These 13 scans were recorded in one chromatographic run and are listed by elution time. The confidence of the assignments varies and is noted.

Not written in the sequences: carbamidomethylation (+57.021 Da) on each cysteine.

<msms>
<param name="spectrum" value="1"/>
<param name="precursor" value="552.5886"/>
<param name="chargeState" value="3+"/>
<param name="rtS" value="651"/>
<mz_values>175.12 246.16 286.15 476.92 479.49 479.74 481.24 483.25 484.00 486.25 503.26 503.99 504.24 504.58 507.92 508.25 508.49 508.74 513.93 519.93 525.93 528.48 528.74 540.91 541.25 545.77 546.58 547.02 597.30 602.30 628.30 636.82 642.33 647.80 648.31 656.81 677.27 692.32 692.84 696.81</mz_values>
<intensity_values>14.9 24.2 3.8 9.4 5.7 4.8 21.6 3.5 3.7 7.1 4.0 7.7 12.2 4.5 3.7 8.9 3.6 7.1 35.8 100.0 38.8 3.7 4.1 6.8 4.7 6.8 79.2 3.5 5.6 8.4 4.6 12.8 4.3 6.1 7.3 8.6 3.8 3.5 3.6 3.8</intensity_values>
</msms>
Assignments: 175.12 is y1, 246.16 is y2, 503.26 is y4, 481.24 is y8^2, 545.77 is y9^2, 602.30 is y10^2, 286.15 is b2, 642.33 is y5-NH3, 636.82 is y11-H3PO4^2, 597.30 is b5-H3PO4, 677.27 is b5-H2O, 656.81 is b11-H3PO4^2, 519.93 is parent-H3PO4^3, 546.58 is parent-H2O^3
Putative IDs: {"ERS(+79.97)LESSQRQEAR": "almost certain, 99%"}
Explained intensity: 59%

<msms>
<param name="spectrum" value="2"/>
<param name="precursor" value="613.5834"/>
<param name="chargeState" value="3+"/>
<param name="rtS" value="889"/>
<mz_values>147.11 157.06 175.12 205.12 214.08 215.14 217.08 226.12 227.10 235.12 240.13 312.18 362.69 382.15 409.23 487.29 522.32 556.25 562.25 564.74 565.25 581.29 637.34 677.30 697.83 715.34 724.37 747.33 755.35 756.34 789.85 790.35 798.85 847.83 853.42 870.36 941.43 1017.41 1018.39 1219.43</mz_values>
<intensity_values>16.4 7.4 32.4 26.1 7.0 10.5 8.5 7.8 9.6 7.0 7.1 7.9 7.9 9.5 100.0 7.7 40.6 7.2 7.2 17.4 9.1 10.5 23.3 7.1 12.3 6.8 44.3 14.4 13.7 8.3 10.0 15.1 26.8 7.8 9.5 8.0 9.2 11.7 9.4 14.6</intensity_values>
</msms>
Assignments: 175.12 is y1, 312.18 is y2, 409.23 is y3, 205.12 is y3^2, 522.32 is y4, 637.34 is y5, 724.37 is y6, 362.69 is y6^2, 853.42 is y7, 847.83 is y15^2, 697.83 is y13-H3PO4^2, 755.35 is y14-H3PO4^2, 798.85 is y15-H3PO4^2, 214.08 is b3-H2O, 1219.43 is b13-H3PO4, 217.08 is int. SE, 235.12 is int. PH
Putative IDs: {"GSSDGRGS(+79.97)DSESDLPHR": "more likely than not, 65%", "GSSDGRGSDS(+79.97)ESDLPHR": "less likely, 35%"}

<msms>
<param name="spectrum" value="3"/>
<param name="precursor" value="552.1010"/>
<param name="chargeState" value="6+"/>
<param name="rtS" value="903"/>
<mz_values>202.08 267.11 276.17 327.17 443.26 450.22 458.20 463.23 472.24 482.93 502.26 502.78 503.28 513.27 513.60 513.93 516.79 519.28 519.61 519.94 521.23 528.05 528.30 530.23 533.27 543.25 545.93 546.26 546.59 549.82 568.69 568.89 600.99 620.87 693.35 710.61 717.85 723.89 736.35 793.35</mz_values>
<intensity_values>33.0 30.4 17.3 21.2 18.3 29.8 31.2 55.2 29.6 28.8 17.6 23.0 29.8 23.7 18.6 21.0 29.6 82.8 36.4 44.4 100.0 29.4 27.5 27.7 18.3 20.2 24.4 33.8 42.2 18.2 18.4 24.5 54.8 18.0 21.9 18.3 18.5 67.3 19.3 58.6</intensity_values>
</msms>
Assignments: 276.17 is y2, 502.26 is y4, 723.89 is y12^2, 482.93 is y12^3, 600.99 is y15^3, 202.08 is b2
Putative IDs: {"SNAVS(+79.97)PTRNEENGAPEKPVEKPHEKPETR": "about even, 50%", "anything else": "about even, 50%"}

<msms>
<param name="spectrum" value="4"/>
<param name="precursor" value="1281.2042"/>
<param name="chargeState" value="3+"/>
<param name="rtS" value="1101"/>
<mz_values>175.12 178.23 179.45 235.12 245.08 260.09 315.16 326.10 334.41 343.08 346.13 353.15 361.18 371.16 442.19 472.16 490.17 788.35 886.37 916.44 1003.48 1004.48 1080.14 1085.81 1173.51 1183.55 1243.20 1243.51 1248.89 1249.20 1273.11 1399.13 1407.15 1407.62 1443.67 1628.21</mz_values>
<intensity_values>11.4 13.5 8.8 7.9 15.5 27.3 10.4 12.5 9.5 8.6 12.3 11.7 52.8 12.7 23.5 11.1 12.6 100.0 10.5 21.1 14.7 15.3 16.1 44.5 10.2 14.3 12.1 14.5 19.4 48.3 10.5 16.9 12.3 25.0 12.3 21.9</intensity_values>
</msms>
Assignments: 175.12 is y1, 361.18 is y3, 788.35 is y8, 916.44 is y9, 1003.48 is y10, 260.09 is b3, 490.17 is b5, 472.16 is b5-H2O, 245.08 is int. DE, 315.16 is int. DKA, 371.16 is int. PGSE, 442.19 is int. PGSEA, 1004.48 is y10 M+1
Putative IDs: {"SGDETPGSEAPGDKAVEEQGDDQDS(+79.97)EKSKPAGSDGER": "about even, 45%", "SGDETPGS(+79.97)EAPGDKAVEEQGDDQDSEKSKPAGSDGER": "less likely, 30%", "SGDET(+79.97)PGSEAPGDKAVEEQGDDQDSEKSKPAGSDGER": "less likely, 10%", "anything else": "less likely, 15%"}

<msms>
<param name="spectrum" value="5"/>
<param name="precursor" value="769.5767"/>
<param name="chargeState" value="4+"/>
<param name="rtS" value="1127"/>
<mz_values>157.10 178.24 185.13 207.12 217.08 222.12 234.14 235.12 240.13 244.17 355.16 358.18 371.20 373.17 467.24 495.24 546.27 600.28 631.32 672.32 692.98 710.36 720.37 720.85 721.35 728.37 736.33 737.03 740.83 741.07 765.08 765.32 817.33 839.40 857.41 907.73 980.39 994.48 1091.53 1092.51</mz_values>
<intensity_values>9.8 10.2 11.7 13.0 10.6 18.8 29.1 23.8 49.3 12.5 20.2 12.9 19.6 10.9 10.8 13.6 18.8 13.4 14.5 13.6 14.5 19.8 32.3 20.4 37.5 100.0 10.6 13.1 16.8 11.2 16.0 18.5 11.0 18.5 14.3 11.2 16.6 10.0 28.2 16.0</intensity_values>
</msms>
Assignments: 234.14 is y2, 371.20 is y3, 631.32 is y5, 728.37 is y6, 857.41 is y7, 994.48 is y8, 1091.53 is y9, 546.27 is y9^2, 373.17 is b3, 710.36 is y6-H2O, 839.40 is y7-H2O, 240.13 is b2-H2O, 355.16 is b3-H2O, 817.33 is b8-NH3, 765.08 is parent-H2O^4, 765.32 is parent-NH3^4, 207.12 is int. PH-CO, 217.08 is int. DT, 235.12 is int. PH, 358.18 is int. PPY, 495.24 is int. PPYH
Putative IDs: {"EKDTDSTGSPDRDGMQPS(+79.97)PHEPPYHSK": "less likely, 35%", "EKDTDSTGS(+79.97)PDRDGMQPSPHEPPYHSK": "less likely, 35%", "EKDTDS(+79.97)TGSPDRDGMQPSPHEPPYHSK": "less likely, 10%", "anything else": "less likely, 20%"}

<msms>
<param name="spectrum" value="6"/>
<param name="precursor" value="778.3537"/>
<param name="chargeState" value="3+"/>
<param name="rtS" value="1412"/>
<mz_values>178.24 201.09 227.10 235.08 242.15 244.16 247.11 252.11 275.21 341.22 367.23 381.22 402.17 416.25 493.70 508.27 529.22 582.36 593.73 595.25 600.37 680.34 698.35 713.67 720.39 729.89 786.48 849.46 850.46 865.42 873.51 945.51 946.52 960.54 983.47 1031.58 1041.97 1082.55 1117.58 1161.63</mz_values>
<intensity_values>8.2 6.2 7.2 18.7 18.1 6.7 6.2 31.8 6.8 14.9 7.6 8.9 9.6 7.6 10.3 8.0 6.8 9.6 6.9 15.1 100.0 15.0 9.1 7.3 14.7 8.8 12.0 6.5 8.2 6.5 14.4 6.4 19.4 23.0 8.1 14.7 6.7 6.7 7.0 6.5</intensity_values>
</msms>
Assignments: 275.21 is y2, 786.48 is y9, 873.51 is y10, 960.54 is y11, 1031.58 is y12, 252.11 is b2, 247.11 is b5^2, 235.08 is b2-NH3, 341.22 is int. GVAL
Putative IDs: {"NHPGSDTS(+79.97)PEAEASSGGGGVALKK": "about even, 60%", "NHPGS(+79.97)DTSPEAEASSGGGGVALKK": "less likely, 20%", "NHPGSDT(+79.97)SPEAEASSGGGGVALKK": "less likely, 10%"}

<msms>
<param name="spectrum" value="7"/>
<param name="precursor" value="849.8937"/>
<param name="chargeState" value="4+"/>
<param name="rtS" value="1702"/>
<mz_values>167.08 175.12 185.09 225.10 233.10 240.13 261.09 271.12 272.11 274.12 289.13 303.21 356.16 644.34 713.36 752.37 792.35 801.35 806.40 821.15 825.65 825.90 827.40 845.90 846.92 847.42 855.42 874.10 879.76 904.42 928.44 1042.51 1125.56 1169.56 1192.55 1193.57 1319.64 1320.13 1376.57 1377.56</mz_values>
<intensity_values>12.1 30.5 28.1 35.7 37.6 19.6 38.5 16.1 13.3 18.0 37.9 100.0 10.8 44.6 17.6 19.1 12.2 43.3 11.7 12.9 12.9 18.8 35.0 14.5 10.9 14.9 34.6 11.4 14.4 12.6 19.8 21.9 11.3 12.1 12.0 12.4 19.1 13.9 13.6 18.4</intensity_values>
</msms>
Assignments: 175.12 is y1, 303.21 is y2, 644.34 is y5, 904.42 is y15^2, 261.09 is b2, 713.36 is y6-H3PO4, 827.40 is y7-H3PO4, 1169.56 is y10-H3PO4, 855.42 is y15-H3PO4^2, 356.16 is b3-H2O, 928.44 is b18-NH3^2, 233.10 is a2, 167.08 is int. PS-H2O, 185.09 is int. PS, 274.12 is int. LC, 289.13 is int. CK
Putative IDs: {"EMLCKPGVSSDGAEKPSVKEENVNS(+79.97)PEDKR": "highly likely, 90%"}
Explained intensity: 55%

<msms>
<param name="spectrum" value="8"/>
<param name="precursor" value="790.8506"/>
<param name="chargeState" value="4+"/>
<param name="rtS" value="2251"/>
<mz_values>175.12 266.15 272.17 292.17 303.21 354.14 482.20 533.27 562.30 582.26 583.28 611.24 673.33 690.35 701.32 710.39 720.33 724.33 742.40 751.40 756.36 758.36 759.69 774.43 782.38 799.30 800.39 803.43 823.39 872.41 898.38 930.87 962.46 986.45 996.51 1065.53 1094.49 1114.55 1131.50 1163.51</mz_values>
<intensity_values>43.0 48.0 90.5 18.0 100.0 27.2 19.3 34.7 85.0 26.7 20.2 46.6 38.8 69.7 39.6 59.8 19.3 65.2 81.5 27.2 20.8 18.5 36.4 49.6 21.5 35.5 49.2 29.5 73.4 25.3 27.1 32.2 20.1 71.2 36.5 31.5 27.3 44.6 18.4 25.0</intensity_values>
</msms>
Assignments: 175.12 is y1, 303.21 is y2, 562.30 is y5, 690.35 is y6, 803.43 is y7, 930.87 is b17^2, 673.33 is y6-NH3, 354.14 is int. TDH
Putative IDs: {"LDVS(+79.97)HSDTEESVTDHAGPPSSELQGSDKR": "less likely, 15%", "LDVSHS(+79.97)DTEESVTDHAGPPSSELQGSDKR": "less likely, 15%", "LDVSHSDTEES(+79.97)VTDHAGPPSSELQGSDKR": "less likely, 15%", "LDVSHSDT(+79.97)EESVTDHAGPPSSELQGSDKR": "less likely, 10%", "anything else": "about even, 45%"}

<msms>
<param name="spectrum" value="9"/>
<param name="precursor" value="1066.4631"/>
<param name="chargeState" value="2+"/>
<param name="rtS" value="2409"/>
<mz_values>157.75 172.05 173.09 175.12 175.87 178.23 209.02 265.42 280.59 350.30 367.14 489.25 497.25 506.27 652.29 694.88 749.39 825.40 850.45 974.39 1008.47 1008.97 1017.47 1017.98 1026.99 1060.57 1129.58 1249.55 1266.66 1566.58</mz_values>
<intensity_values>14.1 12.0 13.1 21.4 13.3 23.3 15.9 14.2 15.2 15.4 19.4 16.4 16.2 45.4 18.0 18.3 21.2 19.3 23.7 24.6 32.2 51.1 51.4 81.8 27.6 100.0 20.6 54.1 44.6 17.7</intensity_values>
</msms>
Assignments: 175.12 is y1, 506.27 is y4, 749.39 is y7, 850.45 is y8, 1060.57 is y10, 1008.97 is y18^2, 367.14 is b3, 489.25 is y4-NH3, 1129.58 is y11-H3PO4, 1266.66 is y12-H3PO4, 974.39 is b9-H3PO4, 1017.47 is parent-H3PO4^2, 173.09 is int. TA, 1017.98 is parent-H3PO4^2 M+1
Putative IDs: {"DNHSQADHS(+79.97)PLTTAAPFSR": "almost certain, 98%"}
Explained intensity: 62%

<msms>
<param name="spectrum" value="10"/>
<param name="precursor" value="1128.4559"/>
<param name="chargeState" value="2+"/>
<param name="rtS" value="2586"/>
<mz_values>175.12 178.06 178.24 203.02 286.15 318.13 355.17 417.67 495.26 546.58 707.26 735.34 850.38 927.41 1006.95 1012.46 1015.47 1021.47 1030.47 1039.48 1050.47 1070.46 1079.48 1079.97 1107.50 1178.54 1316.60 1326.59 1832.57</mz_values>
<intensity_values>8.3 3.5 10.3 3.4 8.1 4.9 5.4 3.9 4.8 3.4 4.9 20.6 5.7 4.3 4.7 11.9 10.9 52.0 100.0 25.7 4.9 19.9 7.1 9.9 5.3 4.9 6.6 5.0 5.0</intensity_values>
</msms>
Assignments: 175.12 is y1, 735.34 is y6, 850.38 is y7, 1107.50 is y10, 1178.54 is y11, 286.15 is b2, 318.13 is y2-NH3, 355.17 is b3-H3PO4, 707.26 is b6-H3PO4, 1079.48 is parent-H3PO4^2
Putative IDs: {"RES(+79.97)QGS(+79.97)VSSAGSLDLSEACR": "less likely, 35%", "RES(+79.97)QGSVSS(+79.97)AGSLDLSEACR": "less likely, 20%", "RES(+79.97)QGSVS(+79.97)SAGSLDLSEACR": "less likely, 15%", "RESQGS(+79.97)VSS(+79.97)AGSLDLSEACR": "less likely, 5%", "anything else": "less likely, 25%"}

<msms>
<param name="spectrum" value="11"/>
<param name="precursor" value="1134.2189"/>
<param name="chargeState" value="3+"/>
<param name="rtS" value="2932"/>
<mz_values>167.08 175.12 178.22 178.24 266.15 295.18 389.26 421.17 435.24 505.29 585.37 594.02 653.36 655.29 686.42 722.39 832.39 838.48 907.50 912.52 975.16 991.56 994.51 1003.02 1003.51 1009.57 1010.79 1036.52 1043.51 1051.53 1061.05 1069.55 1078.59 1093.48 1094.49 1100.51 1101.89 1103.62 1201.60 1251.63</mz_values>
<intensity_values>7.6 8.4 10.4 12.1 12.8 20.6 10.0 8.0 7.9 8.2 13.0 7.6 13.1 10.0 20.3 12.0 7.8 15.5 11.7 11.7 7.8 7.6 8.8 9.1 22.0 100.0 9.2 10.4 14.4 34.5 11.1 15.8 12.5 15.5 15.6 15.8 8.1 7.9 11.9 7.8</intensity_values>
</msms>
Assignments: 175.12 is y1, 389.26 is y3, 585.37 is y5, 686.42 is y6, 912.52 is y8, 1009.57 is y9, 505.29 is y9^2, 1100.51 is y21^2, 1201.60 is b11, 991.56 is y9-H2O, 1078.59 is y10-H3PO4, 1003.02 is y20-H3PO4^2, 1051.53 is y21-H3PO4^2, 266.15 is b3-H3PO4, 1103.62 is b11-H3PO4, 653.36 is int. PKQDAI
Putative IDs: {"VPS(+79.97)PKQDAIGKPPPSSTSAGNQS(+79.97)PPETPVLTR": "highly likely, 85%", "anything else": "less likely, 15%"}
Explained intensity: 52%

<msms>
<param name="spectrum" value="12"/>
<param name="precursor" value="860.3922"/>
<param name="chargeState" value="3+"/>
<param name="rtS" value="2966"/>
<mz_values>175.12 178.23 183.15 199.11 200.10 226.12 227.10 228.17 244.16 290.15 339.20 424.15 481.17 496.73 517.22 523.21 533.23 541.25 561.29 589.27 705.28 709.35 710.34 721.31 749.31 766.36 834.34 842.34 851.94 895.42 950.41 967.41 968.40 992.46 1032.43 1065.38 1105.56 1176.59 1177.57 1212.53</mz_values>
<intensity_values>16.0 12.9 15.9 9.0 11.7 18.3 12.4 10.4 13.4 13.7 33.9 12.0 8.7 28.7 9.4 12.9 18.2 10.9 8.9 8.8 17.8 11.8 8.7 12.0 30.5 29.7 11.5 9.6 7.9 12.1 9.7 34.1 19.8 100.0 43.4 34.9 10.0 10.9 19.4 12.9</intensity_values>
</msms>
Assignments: 244.16 is y2, 541.25 is y4, 709.35 is y6, 766.36 is y7, 895.42 is y8, 992.46 is y9, 496.73 is y9^2, 1105.56 is y10, 1176.59 is y11, 1065.38 is b9, 424.15 is b4-H3PO4, 481.17 is b5-H3PO4, 967.41 is b9-H3PO4, 1177.57 is b11-H3PO4, 589.27 is b11-H3PO4^2, 199.11 is int. EP-CO, 200.10 is int. QA, 226.12 is int. GPA, 227.10 is int. EP, 339.20 is int. PLQ
Putative IDs: {"(-17.03)-QDS(+79.97)QGQKTEPLQALPEGPAHCPK": "more likely than not, 75%", "(-17.03)-QDSQGQKT(+79.97)EPLQALPEGPAHCPK": "less likely, 25%"}

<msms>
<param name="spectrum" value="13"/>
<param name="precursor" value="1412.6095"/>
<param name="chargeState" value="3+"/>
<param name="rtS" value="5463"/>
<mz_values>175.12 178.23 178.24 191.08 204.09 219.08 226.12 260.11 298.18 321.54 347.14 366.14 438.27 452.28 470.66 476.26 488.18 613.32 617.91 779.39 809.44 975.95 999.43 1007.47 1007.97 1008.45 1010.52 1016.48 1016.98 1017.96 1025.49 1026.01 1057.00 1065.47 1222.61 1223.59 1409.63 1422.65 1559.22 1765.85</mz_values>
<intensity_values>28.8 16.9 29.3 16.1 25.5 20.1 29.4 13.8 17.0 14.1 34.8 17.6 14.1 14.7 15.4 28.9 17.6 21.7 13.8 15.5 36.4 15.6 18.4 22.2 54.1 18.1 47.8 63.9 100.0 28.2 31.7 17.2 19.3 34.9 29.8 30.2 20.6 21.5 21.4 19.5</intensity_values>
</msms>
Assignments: 175.12 is y1, 476.26 is y4, 613.32 is y5, 809.44 is y7, 1010.52 is y9, 1222.61 is y11, 1065.47 is y19^2, 219.08 is b2, 347.14 is b3, 1016.48 is y19-H3PO4^2, 191.08 is a2, 1016.98 is y19-H3PO4^2 M+1
Putative IDs: {"SMQFDDS(+79.97)IGVLQANSQGFTPPGMDRSS(+79.97)PDNSPVHGMLR": "less likely, 35%", "SMQFDDSIGVLQANSQGFT(+79.97)PPGMDRSS(+79.97)PDNSPVHGMLR": "less likely, 10%", "SMQFDDSIGVLQANS(+79.97)QGFTPPGMDRSS(+79.97)PDNSPVHGMLR": "less likely, 5%", "SMQFDDS(+79.97)IGVLQANSQGFTPPGMDRS(+79.97)SPDNSPVHGMLR": "less likely, 5%", "anything else": "about even, 45%"}

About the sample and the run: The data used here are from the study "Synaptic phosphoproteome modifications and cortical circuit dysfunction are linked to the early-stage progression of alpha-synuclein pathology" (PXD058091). The origin of the sample is Mus musculus. Mice were injected in the cortex or striatum with mouse alpha-synuclein preformed fibrils (PFFs) or monomeric alpha-synuclein as control to model early synucleinopathy. Phosphoproteomics of sensorimotor cortex homogenates 3 months post-injection compares PFF- versus monomer-injected animals for each injection site. Experimental condition: strain: C57; material: sensorimotor cortex homogenate; treatment: monomeric alpha-synuclein (control); time: 3 months post-injection; extract: phosphopeptide enrichment (PolyMAC). Digestion protease: trypsin. Fragmentation by HCD; spectra measured on Orbitrap Fusion Lumos.